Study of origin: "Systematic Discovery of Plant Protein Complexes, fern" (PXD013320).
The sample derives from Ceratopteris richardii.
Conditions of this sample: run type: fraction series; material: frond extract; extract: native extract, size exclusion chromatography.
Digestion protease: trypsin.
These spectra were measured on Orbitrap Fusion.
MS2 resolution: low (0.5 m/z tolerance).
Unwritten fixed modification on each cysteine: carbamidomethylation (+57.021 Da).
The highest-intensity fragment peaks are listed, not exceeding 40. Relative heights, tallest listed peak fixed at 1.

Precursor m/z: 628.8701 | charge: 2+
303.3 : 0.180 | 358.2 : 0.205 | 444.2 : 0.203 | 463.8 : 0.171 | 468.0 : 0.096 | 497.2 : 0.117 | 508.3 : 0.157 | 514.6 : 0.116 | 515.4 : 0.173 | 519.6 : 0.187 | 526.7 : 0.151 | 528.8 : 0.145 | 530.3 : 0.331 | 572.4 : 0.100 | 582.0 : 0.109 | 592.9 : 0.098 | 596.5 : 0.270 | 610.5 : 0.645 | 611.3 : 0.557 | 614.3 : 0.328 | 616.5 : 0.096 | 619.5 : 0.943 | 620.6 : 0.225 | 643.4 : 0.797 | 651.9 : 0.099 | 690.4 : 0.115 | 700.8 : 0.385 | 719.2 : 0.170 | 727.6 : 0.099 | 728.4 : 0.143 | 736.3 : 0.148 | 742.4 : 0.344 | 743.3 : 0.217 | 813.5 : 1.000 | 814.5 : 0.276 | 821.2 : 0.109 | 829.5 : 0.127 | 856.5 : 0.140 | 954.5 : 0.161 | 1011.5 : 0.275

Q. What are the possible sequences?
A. LSSGVAVIQVGAR (99%)

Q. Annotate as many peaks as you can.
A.
303.3 → y3
444.2 → b5
497.2 → b6-H2O
528.8 → y11^2+
530.3 → y5
572.4 → y12^2+
614.3 → b7
619.5 → precursor-H2O^2+
643.4 → y6
742.4 → y7
743.3 → y7 isotope
813.5 → y8
814.5 → y8 isotope
954.5 → b10
1011.5 → b11

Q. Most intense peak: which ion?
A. That's y8 at m/z 813.5, in other words the last 8 residues (AVIQVGAR), charge 1+.